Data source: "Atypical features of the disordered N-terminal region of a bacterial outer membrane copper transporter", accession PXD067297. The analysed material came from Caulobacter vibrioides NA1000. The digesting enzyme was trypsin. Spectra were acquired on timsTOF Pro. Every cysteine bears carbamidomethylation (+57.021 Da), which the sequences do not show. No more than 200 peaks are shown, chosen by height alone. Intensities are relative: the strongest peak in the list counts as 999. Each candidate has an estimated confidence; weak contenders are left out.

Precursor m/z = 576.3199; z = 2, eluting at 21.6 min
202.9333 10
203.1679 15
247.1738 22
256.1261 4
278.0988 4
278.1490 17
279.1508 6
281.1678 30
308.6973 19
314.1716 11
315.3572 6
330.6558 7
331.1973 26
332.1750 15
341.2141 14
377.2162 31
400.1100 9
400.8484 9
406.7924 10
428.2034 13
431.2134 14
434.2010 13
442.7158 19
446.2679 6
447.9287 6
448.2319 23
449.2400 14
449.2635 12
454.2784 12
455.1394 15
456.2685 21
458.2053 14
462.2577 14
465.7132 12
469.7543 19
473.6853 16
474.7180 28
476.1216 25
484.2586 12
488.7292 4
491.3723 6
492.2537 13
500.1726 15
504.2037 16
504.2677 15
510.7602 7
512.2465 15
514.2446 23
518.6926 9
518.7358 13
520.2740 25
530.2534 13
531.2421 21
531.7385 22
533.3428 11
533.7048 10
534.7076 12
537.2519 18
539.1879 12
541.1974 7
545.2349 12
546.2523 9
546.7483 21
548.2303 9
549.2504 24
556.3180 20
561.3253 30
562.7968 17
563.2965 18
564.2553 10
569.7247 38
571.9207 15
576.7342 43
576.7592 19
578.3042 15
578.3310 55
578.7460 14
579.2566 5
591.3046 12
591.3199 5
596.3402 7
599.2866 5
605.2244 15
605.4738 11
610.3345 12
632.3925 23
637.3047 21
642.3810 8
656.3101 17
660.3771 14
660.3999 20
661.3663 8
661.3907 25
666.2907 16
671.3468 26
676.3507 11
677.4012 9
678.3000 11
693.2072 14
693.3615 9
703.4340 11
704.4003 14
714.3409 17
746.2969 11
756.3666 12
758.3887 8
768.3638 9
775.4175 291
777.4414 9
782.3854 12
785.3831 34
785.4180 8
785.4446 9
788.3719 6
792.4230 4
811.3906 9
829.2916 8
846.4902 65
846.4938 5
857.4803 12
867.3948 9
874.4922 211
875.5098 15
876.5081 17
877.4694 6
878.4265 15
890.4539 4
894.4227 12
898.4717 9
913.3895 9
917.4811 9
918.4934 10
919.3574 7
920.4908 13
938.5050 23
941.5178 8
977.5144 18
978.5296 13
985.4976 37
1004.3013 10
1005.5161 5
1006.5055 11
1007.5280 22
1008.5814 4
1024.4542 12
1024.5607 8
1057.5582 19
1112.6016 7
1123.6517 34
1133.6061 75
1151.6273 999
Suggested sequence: GRPHIVDVMK
Match probability: 0.95
Chemical formula: C50H86N16O13S | Calculated monoisotopic mass: 1150.6281 Da | Intensity explained: 48% | Cleavages seen: 7 of 9 | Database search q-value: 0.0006 | Protein: Carbamoyl phosphate synthase large chain (carB, Q9A4D6) | Protein's organism: Caulobacter vibrioides | Order not fixed by the main ion series: G1-R2, P3-H4
What each peak is: 1151.6273: prec; 775.4175: b7; 874.4922: b8; 377.2162: y3; 281.1678: b5²⁺; 561.3253: b5; 938.5050: y8; 660.3999: b6; 469.7543: y8²⁺; 278.1490: y2; 431.2134: b4-NH3; 704.4003: y6; 920.4908: y8-H2O; 492.2537: y4; 314.1716: internal VDV; 661.3663: internal PHIVDV; 758.3887: b7-NH3; 642.3810: b6-H2O; 279.1508: y2 iso1; 846.4938: a8; 1005.5161: b9; 591.3199: y5